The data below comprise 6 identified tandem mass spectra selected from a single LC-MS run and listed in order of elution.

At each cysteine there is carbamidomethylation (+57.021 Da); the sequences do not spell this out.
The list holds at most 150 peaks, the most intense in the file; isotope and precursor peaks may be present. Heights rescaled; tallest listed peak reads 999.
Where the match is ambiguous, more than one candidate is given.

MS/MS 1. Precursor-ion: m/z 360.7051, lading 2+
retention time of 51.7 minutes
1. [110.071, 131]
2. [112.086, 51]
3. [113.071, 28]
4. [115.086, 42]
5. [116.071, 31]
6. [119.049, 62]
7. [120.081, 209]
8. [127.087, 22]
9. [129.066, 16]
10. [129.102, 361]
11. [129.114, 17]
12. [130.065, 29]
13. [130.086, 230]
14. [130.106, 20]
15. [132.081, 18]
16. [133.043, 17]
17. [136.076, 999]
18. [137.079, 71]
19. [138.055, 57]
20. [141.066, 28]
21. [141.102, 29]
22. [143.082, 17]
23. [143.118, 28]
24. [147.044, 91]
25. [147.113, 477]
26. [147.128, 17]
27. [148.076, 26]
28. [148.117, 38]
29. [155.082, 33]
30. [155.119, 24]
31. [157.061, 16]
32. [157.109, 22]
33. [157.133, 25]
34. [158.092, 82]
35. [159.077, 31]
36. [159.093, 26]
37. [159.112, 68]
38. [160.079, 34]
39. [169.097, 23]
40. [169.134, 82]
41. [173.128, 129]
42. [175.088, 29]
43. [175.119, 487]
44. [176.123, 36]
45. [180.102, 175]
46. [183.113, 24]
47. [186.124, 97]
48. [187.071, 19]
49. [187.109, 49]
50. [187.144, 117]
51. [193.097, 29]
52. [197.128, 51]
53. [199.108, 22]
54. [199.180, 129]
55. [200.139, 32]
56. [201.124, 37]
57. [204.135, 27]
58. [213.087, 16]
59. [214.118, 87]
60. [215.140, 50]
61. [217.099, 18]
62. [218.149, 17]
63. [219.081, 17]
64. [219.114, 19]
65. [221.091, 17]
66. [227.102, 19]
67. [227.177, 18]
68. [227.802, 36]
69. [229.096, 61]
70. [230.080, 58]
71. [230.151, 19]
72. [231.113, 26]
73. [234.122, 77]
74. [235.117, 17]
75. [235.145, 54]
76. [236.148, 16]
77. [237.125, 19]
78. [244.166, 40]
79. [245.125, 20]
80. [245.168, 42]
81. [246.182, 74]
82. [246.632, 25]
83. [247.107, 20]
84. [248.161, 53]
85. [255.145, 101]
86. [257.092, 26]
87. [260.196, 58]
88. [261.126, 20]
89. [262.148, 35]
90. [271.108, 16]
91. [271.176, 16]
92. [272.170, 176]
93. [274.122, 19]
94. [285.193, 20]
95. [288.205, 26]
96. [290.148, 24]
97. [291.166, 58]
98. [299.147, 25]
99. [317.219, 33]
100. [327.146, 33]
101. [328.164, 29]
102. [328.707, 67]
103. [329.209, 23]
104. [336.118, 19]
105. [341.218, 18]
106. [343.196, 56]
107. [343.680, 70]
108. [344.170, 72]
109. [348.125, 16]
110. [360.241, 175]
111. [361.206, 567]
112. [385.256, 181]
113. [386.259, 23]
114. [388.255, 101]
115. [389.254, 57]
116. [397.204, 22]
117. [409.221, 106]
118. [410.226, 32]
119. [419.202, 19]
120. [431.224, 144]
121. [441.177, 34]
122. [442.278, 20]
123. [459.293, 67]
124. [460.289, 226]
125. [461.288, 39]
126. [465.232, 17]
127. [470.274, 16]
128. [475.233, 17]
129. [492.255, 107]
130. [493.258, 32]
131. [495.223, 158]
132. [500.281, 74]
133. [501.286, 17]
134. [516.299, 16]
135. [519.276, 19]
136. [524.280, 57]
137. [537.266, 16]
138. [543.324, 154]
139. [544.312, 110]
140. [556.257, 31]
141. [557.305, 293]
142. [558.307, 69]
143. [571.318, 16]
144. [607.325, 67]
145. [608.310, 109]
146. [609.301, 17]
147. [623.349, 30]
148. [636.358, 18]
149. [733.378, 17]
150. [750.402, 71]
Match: NFAAAVK
Reliability: probable, 90%
Also possible: nothing close
Chemical formula: C33H53N9O9; Protein's organism: Mus musculus
Peak labels: 147.113 -> y1; 246.182 -> y2; 317.219 -> y3; 388.255 -> y4; 459.293 -> y5; 230.151 -> y5^2; 475.233 -> b5; 129.102 -> y1-18; 130.086 -> y1-17; 234.122 -> a2; 120.081 -> imm(F); 148.117 -> y1 M+1

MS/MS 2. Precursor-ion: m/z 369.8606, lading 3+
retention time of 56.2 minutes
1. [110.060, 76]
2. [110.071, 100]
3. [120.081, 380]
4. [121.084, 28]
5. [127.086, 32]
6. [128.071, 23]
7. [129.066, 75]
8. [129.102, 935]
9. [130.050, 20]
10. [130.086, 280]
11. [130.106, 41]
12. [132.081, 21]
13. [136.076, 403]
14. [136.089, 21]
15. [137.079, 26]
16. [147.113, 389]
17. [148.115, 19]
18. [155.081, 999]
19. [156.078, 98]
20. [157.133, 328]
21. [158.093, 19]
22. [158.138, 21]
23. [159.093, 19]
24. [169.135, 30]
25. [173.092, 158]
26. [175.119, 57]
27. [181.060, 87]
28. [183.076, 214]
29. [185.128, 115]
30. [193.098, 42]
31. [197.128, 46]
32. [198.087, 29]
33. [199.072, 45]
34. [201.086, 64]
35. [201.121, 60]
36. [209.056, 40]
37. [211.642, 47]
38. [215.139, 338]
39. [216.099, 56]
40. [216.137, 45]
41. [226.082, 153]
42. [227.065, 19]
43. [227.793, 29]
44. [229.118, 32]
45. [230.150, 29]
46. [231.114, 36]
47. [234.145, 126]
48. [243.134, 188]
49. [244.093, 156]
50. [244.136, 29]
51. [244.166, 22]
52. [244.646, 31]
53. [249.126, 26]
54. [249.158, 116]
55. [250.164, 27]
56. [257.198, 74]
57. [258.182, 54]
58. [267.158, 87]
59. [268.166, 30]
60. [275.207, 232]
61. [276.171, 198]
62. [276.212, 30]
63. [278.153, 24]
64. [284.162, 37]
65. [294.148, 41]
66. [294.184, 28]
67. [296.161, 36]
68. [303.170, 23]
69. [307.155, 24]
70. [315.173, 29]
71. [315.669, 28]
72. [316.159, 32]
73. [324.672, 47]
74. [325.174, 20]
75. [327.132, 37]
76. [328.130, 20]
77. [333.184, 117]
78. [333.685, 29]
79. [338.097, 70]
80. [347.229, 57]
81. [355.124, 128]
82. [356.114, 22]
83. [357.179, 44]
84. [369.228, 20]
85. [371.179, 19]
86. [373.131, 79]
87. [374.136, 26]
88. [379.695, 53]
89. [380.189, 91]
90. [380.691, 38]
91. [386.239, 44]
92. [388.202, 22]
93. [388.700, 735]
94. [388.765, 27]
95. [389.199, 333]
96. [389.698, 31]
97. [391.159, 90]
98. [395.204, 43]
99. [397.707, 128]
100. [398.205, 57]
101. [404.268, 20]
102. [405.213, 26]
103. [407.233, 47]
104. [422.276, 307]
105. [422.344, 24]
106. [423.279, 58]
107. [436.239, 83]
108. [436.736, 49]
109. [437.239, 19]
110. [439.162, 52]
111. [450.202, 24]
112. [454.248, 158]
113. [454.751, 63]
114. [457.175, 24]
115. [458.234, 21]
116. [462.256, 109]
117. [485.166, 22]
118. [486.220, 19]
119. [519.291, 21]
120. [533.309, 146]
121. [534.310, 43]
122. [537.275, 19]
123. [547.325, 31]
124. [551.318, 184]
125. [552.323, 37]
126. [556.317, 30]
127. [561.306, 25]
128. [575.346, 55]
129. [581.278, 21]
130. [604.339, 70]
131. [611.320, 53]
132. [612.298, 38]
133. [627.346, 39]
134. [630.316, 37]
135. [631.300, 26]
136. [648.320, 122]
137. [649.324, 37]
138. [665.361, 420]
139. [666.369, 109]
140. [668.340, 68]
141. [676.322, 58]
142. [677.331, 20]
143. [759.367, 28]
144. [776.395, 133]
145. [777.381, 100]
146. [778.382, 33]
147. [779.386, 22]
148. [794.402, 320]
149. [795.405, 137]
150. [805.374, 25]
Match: EALENEFKK
Reliability: secure, 99%
Also possible: nothing close
Chemical formula: C49H78N12O17; Protein's organism: Mus musculus
Peak labels: 147.113 -> y1; 275.207 -> y2; 422.276 -> y3; 211.642 -> y3^2; 551.318 -> y4; 665.361 -> y5; 333.184 -> y5^2; 794.402 -> y6; 397.707 -> y6^2; 454.248 -> y7^2; 303.170 -> y7^3; 201.086 -> b2; 129.102 -> y1-18; 130.086 -> y1-17; 257.198 -> y2-18; 258.182 -> y2-17; 404.268 -> y3-18; 533.309 -> y4-18; 267.158 -> y4-18^2; 324.672 -> y5-17^2; 776.395 -> y6-18; 777.381 -> y6-17; 388.700 -> y6-18^2; 183.076 -> b2-18; 296.161 -> b3-18; 173.092 -> a2; 357.179 -> int. LEN; 391.159 -> int. NEF; 405.213 -> int. EFK; 486.220 -> int. LENE; 120.081 -> imm(F); 121.084 -> imm(F) M+1; 130.106 -> y1-18 M+1; 148.115 -> y1 M+1; 276.212 -> y2 M+1; 325.174 -> y5-17^2 M+1; 333.685 -> y5^2 M+1; 389.199 -> y6-18^2 M+1; 389.698 -> y6-18^2 M+2; 398.205 -> y6^2 M+1; 423.279 -> y3 M+1; 454.751 -> y7^2 M+1; 534.310 -> y4-18 M+1; 552.323 -> y4 M+1; 666.369 -> y5 M+1; 778.382 -> y6-17 M+1; 779.386 -> y6-17 M+2; 795.405 -> y6 M+1

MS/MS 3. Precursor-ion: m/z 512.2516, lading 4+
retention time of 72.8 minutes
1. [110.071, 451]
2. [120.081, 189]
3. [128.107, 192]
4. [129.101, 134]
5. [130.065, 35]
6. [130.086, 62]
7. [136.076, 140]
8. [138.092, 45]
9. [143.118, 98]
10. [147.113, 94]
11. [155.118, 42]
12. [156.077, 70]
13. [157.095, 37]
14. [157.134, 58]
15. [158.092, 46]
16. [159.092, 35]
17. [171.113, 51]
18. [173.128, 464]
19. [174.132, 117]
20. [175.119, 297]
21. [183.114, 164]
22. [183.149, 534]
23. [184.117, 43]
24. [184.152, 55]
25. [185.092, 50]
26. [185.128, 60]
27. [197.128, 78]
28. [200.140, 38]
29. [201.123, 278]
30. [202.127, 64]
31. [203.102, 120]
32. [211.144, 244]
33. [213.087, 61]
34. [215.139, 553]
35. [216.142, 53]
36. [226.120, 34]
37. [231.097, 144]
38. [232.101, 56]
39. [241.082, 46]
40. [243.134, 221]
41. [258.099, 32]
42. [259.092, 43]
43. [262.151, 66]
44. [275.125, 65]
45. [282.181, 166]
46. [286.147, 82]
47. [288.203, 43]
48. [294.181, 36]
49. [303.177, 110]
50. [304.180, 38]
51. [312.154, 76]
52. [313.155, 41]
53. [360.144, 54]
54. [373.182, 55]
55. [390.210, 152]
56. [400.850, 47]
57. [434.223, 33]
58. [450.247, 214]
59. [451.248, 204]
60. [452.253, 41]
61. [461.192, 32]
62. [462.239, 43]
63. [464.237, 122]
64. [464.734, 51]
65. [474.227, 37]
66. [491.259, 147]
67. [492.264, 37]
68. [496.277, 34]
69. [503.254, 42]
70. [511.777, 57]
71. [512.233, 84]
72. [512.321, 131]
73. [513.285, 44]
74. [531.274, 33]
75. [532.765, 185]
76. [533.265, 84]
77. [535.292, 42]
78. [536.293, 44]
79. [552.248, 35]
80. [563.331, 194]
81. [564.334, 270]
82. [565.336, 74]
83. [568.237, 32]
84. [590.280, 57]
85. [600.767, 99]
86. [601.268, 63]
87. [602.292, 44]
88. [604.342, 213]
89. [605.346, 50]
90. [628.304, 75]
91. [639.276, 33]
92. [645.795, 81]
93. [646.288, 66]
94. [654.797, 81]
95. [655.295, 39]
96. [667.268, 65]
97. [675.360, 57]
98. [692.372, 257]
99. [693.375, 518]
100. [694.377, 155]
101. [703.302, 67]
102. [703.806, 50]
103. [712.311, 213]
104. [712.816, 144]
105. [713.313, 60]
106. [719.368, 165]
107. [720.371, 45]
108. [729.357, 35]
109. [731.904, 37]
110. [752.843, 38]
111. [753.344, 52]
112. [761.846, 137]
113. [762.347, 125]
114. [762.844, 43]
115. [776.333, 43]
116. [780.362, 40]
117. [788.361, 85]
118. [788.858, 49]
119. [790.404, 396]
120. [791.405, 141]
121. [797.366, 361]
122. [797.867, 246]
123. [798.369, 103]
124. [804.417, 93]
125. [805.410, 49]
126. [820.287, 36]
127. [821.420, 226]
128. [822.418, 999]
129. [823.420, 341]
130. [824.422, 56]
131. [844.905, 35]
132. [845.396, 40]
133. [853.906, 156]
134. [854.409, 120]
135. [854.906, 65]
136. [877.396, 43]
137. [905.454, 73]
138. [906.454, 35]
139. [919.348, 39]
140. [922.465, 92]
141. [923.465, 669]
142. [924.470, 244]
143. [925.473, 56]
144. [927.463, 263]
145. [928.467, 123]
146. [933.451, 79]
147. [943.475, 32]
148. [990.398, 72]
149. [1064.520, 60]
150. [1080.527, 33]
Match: LEPLAVDEDHHADLTQSR
Reliability: secure, 99%
Also possible: nothing close
Chemical formula: C86H136N26O32; Protein's organism: Mus musculus
Peak labels: 175.119 -> y1; 262.151 -> y2; 390.210 -> y3; 491.259 -> y4; 604.342 -> y5; 719.368 -> y6; 790.404 -> y7; 927.463 -> y8; 464.237 -> y8^2; 1064.520 -> y9; 532.765 -> y9^2; 590.280 -> y10^2; 654.797 -> y11^2; 712.311 -> y12^2; 761.846 -> y13^2; 797.366 -> y14^2; 853.906 -> y15^2; 243.134 -> b2; 158.092 -> y1-17; 373.182 -> y3-17; 474.227 -> y4-17; 645.795 -> y11-18^2; 646.288 -> y11-17^2; 703.302 -> y12-18^2; 752.843 -> y13-18^2; 788.361 -> y14-18^2; 844.905 -> y15-18^2; 845.396 -> y15-17^2; 215.139 -> a2; 282.181 -> int. PLA; 496.277 -> int. PLAVD; 110.071 -> imm(H); 216.142 -> a2 M+1; 464.734 -> y8^2 M+1; 492.264 -> y4 M+1; 533.265 -> y9^2 M+1; 605.346 -> y5 M+1; 655.295 -> y11^2 M+1; 703.806 -> y12-18^2 M+1; 712.816 -> y12^2 M+1; 713.313 -> y12^2 M+2; 720.371 -> y6 M+1; 753.344 -> y13-18^2 M+1; 762.347 -> y13^2 M+1; 762.844 -> y13^2 M+2; 788.858 -> y14-18^2 M+1; 791.405 -> y7 M+1; 797.867 -> y14^2 M+1; 798.369 -> y14^2 M+2; 854.409 -> y15^2 M+1; 854.906 -> y15^2 M+2; 928.467 -> y8 M+1

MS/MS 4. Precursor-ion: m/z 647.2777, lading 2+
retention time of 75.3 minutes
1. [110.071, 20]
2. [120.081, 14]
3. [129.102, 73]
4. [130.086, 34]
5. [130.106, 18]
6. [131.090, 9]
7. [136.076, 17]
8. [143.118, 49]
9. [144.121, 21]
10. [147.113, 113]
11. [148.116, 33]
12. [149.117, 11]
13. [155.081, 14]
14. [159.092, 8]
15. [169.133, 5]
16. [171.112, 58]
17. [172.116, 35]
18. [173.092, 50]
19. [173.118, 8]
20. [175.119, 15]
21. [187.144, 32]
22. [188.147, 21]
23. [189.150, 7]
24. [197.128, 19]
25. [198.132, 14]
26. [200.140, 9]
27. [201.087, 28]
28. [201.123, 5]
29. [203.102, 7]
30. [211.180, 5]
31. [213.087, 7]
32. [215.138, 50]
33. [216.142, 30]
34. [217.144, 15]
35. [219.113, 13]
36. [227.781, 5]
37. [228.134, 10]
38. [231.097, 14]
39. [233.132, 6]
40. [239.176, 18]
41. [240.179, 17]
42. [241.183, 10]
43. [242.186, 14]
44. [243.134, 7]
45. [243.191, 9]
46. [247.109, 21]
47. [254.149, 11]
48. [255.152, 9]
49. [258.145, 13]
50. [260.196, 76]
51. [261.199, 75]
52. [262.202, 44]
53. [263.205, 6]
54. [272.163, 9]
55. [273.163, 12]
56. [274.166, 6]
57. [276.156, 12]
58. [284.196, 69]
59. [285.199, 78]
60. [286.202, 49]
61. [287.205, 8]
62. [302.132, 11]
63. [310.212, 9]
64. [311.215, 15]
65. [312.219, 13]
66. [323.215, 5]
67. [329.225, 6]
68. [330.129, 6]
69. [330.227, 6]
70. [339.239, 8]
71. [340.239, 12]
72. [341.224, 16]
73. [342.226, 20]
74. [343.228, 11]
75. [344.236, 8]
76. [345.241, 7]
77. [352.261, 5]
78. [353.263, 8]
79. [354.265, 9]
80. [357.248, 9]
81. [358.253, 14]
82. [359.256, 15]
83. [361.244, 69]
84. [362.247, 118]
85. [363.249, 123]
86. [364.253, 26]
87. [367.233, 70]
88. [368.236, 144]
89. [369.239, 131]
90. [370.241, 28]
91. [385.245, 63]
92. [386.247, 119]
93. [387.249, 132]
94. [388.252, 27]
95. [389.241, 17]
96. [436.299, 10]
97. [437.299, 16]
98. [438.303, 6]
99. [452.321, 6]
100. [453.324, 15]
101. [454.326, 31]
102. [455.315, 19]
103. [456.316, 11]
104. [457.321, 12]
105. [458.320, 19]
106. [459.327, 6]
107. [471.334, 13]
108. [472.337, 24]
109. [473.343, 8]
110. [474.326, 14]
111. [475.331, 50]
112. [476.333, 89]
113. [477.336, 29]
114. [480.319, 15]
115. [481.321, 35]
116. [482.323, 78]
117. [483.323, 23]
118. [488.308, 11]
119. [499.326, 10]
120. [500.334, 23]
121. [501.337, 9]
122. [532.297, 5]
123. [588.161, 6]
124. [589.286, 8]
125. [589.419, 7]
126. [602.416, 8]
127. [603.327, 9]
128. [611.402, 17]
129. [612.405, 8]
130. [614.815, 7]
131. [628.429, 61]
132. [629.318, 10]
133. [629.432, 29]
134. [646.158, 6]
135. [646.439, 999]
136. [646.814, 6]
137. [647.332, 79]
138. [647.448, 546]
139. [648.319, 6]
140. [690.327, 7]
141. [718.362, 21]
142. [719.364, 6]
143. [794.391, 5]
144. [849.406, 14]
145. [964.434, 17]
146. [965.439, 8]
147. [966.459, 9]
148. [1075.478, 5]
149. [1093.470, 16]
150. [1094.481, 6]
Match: AEEDMDDVLEK
Reliability: probable, 90%
Also possible: nothing close
Chemical formula: C52H84N12O24S; Protein's organism: Mus musculus
Peak labels: 147.113 -> y1; 276.156 -> y2; 389.241 -> y3; 488.308 -> y4; 603.327 -> y5; 718.362 -> y6; 849.406 -> y7; 964.434 -> y8; 1093.470 -> y9; 201.087 -> b2; 330.129 -> b3; 129.102 -> y1-18; 130.086 -> y1-17; 258.145 -> y2-18; 173.092 -> a2; 302.132 -> a3; 130.106 -> y1-18 M+1; 131.090 -> y1-17 M+1; 148.116 -> y1 M+1; 719.364 -> y6 M+1; 965.439 -> y8 M+1; 1094.481 -> y9 M+1

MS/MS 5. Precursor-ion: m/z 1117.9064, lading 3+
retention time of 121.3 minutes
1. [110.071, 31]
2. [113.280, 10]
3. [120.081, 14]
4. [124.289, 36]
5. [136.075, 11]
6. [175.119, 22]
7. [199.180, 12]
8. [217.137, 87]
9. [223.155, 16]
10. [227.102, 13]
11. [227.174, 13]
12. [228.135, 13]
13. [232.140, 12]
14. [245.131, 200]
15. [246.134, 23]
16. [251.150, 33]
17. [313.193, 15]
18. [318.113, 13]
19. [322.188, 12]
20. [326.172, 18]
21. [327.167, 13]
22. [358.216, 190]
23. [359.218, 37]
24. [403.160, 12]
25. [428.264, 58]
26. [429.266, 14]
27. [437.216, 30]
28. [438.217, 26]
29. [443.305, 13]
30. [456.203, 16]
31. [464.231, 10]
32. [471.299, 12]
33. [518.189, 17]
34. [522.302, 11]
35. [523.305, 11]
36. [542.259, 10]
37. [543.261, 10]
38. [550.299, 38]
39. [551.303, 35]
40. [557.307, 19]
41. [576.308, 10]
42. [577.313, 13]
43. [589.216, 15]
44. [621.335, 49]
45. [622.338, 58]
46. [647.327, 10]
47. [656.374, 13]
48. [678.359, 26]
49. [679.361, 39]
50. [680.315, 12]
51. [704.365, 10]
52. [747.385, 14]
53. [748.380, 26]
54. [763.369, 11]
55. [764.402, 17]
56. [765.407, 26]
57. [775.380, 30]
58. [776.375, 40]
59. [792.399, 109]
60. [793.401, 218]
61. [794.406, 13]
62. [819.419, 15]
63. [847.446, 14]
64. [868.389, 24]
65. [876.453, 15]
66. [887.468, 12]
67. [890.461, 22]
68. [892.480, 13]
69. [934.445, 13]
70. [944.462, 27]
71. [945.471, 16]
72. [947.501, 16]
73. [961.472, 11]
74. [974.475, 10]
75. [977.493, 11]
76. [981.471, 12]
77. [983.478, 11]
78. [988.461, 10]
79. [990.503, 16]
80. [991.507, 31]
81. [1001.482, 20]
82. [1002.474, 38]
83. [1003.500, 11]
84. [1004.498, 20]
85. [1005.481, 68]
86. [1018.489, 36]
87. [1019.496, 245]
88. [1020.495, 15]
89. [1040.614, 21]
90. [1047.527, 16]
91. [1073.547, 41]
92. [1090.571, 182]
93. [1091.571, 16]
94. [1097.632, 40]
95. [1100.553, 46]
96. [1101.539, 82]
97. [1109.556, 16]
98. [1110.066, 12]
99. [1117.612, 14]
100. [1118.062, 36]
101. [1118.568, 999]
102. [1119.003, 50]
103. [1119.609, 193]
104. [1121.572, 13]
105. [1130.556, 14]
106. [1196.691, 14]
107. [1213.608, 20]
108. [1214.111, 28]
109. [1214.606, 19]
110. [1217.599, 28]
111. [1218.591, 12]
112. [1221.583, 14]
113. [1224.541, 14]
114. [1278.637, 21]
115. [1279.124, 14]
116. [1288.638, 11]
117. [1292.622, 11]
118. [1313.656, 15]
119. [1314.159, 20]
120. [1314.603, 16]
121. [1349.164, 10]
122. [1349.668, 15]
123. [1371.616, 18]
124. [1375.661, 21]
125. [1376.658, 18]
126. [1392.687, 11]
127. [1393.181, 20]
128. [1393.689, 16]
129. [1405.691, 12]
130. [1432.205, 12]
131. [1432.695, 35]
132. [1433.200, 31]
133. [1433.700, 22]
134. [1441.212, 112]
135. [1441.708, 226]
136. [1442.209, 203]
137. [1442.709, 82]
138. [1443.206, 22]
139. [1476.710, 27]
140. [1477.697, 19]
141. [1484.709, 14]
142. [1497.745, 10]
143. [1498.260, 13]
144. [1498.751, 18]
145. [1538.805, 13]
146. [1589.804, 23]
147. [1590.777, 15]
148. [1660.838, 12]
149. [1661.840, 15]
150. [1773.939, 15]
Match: MLLLPSAAEGQGTAITHALTSASSVCQVEPVGR
Reliability: secure, 99%
Also possible: nothing close
Chemical formula: C142H239N41O48S2; Protein's organism: Mus musculus
Peak labels: 175.119 -> y1; 232.140 -> y2; 428.264 -> y4; 557.307 -> y5; 656.374 -> y6; 944.462 -> y8; 1130.556 -> y10; 1217.599 -> y11; 1288.638 -> y12; 1375.661 -> y13; 1476.710 -> y14; 1589.804 -> y15; 1660.838 -> y16; 1213.608 -> y24^2; 1313.656 -> y26^2; 1349.164 -> y27^2; 1392.687 -> y28^2; 1441.212 -> y29^2; 1497.745 -> y30^2; 245.131 -> b2; 358.216 -> b3; 471.299 -> b4; 1432.205 -> y29-18^2; 1432.695 -> y29-17^2; 217.137 -> a2; 443.305 -> a4; 322.188 -> int. HAL; 326.172 -> int. VEP; 327.167 -> int. PSAA; 110.071 -> imm(H); 246.134 -> b2 M+1; 359.218 -> b3 M+1; 429.266 -> y4 M+1; 945.471 -> y8 M+1; 1214.111 -> y24^2 M+1; 1214.606 -> y24^2 M+2; 1218.591 -> y11 M+1; 1314.159 -> y26^2 M+1; 1349.668 -> y27^2 M+1; 1376.658 -> y13 M+1; 1393.181 -> y28^2 M+1; 1393.689 -> y28^2 M+2; 1433.200 -> y29-17^2 M+1; 1433.700 -> y29-17^2 M+2; 1441.708 -> y29^2 M+1; 1442.209 -> y29^2 M+2; 1442.709 -> y29^2 M+3; 1661.840 -> y16 M+1

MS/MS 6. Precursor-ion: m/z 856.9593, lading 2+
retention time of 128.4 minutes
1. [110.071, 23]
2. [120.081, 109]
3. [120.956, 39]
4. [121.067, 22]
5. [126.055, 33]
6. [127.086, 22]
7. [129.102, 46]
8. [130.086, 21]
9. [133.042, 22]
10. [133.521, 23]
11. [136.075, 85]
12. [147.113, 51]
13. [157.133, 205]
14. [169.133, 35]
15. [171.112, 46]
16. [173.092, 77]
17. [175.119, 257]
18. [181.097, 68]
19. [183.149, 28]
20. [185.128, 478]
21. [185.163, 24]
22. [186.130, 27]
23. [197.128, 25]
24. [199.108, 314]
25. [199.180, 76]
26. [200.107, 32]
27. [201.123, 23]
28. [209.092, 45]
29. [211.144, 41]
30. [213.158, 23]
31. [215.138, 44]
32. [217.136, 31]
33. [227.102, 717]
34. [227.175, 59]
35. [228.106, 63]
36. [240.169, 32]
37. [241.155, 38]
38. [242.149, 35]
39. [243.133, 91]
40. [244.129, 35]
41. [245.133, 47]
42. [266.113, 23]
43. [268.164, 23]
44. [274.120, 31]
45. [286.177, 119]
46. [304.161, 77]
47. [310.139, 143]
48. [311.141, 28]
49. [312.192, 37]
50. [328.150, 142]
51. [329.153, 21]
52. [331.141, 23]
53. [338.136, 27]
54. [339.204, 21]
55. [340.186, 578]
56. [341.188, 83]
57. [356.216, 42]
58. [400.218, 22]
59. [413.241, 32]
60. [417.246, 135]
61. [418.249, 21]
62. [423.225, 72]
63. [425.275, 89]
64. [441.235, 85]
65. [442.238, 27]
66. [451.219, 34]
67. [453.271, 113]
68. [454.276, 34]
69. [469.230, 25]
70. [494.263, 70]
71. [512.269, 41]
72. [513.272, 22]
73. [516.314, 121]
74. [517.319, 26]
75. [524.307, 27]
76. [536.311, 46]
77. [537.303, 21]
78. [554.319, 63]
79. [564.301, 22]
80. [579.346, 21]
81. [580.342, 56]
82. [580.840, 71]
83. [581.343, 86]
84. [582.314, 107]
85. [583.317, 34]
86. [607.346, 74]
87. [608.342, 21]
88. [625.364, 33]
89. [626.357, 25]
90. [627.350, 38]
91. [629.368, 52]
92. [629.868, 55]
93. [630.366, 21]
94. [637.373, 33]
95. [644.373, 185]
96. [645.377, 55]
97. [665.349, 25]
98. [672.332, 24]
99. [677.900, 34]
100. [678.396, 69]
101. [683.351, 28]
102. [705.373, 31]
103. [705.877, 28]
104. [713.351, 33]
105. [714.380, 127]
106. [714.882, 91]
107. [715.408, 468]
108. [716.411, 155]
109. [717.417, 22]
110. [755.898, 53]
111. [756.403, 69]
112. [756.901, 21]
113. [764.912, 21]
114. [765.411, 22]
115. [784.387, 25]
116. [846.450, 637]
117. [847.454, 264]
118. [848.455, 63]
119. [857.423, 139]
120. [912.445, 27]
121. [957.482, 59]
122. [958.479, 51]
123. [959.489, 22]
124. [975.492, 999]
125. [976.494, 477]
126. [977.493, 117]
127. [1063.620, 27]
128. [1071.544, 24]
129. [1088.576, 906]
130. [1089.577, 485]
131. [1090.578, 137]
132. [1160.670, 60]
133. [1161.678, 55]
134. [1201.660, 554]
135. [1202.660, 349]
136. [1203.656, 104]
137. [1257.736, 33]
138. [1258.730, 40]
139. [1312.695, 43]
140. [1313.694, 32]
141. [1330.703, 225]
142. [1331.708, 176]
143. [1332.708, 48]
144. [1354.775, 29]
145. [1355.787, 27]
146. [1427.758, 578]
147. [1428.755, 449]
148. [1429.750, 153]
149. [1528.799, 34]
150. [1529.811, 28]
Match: LATPELLEMAQVLER
Reliability: probable, 90%
Also possible: nothing close
Chemical formula: C75H129N19O24S; Protein's organism: Mus musculus
Peak labels: 175.119 -> y1; 304.161 -> y2; 417.246 -> y3; 516.314 -> y4; 644.373 -> y5; 715.408 -> y6; 846.450 -> y7; 975.492 -> y8; 1088.576 -> y9; 1201.660 -> y10; 1330.703 -> y11; 1427.758 -> y12; 714.380 -> y12^2; 1528.799 -> y13; 764.912 -> y13^2; 185.128 -> b2; 286.177 -> b3; 512.269 -> b5; 400.218 -> y3-17; 626.357 -> y5-18; 627.350 -> y5-17; 957.482 -> y8-18; 1071.544 -> y9-17; 1312.695 -> y11-18; 705.373 -> y12-18^2; 755.898 -> y13-18^2; 268.164 -> b3-18; 494.263 -> b5-18; 607.346 -> b6-18; 157.133 -> a2; 171.112 -> int. TP-28; 173.092 -> int. AT; 181.097 -> int. TP-18; 185.163 -> int. VL-28; 199.108 -> int. TP; 199.180 -> int. LL-28; 209.092 -> int. PE-18; 213.158 -> int. VL; 215.138 -> int. EL-28; 227.102 -> int. PE; 227.175 -> int. LL; 243.133 -> int. EL; 310.139 -> int. TPE-18; 328.150 -> int. TPE; 331.141 -> int. MAQ; 340.186 -> int. PEL; 356.216 -> int. ELL; 441.235 -> int. TPEL; 453.271 -> int. PELL; 582.314 -> int. PELLE; 713.351 -> int. PELLEM; 186.130 -> b2 M+1; 228.106 -> int. PE M+1; 311.141 -> int. TPE-18 M+1; 329.153 -> int. TPE M+1; 341.188 -> int. PEL M+1; 418.249 -> y3 M+1; 442.238 -> int. TPEL M+1; 454.276 -> int. PELL M+1; 513.272 -> b5 M+1; 517.319 -> y4 M+1; 583.317 -> int. PELLE M+1; 645.377 -> y5 M+1; 705.877 -> y12-18^2 M+1; 714.882 -> y12^2 M+1; 716.411 -> y6 M+1; 717.417 -> y6 M+2; 756.403 -> y13-18^2 M+1; 756.901 -> y13-18^2 M+2; 765.411 -> y13^2 M+1; 847.454 -> y7 M+1; 848.455 -> y7 M+2; 958.479 -> y8-18 M+1; 959.489 -> y8-18 M+2; 976.494 -> y8 M+1; 977.493 -> y8 M+2; 1089.577 -> y9 M+1; 1090.578 -> y9 M+2; 1202.660 -> y10 M+1; 1203.656 -> y10 M+2; 1313.694 -> y11-18 M+1; 1331.708 -> y11 M+1; 1332.708 -> y11 M+2; 1428.755 -> y12 M+1; 1429.750 -> y12 M+2; 1529.811 -> y13 M+1

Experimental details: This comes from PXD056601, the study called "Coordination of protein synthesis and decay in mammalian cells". The sample was obtained from Mus musculus. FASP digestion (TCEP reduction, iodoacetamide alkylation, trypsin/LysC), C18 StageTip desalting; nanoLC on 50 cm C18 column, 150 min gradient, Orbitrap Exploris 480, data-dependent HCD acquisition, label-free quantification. Enzymatic digestion was performed using trypsin. The instrument was Orbitrap Exploris 480, and the fragmentation method was HCD.